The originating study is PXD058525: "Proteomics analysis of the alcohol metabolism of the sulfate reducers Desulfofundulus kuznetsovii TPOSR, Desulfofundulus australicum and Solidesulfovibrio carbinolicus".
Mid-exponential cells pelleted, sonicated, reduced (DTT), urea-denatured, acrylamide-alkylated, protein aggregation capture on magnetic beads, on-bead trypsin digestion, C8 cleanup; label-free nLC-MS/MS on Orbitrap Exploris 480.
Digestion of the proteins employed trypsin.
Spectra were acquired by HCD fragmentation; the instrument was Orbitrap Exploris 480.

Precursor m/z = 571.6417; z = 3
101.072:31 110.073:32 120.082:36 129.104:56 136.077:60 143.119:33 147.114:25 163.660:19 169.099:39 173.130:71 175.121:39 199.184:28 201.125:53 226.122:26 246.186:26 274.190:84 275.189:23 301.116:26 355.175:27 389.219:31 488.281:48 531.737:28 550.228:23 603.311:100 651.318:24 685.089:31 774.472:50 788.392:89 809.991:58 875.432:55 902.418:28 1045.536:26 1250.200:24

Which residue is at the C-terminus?
The residue is arginine (R).

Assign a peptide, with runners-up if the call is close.
VTPAWLGLSGQDVDVR (confidence 99%)

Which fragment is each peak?
175.121 y1; 274.190 y2; 389.219 y3; 488.281 y4; 603.311 y5; 788.392 y7; 875.432 y8; 1045.536 y10; 201.125 b2; 173.130 a2; 169.099 int(PA); 301.116 int(GQD); 101.072 imm Q